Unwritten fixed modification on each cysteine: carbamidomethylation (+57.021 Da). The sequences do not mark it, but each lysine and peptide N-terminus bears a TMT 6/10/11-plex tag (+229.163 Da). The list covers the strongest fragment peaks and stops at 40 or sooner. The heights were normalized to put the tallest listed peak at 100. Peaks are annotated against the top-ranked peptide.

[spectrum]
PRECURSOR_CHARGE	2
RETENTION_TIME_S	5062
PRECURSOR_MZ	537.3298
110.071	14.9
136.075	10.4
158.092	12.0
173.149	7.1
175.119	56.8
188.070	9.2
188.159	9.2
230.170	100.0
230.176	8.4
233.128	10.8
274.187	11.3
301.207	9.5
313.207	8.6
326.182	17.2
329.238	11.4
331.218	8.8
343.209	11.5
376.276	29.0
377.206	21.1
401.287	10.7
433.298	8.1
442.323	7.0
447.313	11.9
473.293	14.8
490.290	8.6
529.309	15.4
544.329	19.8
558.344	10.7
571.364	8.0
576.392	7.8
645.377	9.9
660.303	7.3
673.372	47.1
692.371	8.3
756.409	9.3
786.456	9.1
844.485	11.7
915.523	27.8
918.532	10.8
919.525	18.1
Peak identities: y1-NH3+ = 158.09, y1+ = 175.12, whole tag = 230.17, b1+ = 301.21, y3+ = 401.29, b3+ = 473.29, b4+ = 544.33, a5+ = 645.38, b5+ = 673.37, b6+ = 786.46
Plausible peptides:
1. ATAAELLR (very strong)
Modifications: only the fixed ones | Monoisotopic mass: 1072.6443 Da | Error: +0.6 ppm | Cleavages seen: 6 of 7 | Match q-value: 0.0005 | Protein match: Retinol dehydrogenase 14 (RDH14, A0A8D1DLS4) | Residues: 58-65 | Protein's organism: Sus scrofa | Precursor neutral mass: 1072.645 Da | Order not fixed by the main ion series: T2-A3

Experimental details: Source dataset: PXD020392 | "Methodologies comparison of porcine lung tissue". Sample species: Sus scrofa domesticus. Sample details: material: lung tissue; tmt mix: control and hydrogen sulfide inhalation lung samples; fraction: fraction 4. Enzyme: trypsin. The mass spectrometer used was Orbitrap Fusion Lumos, with HCD as the fragmentation method.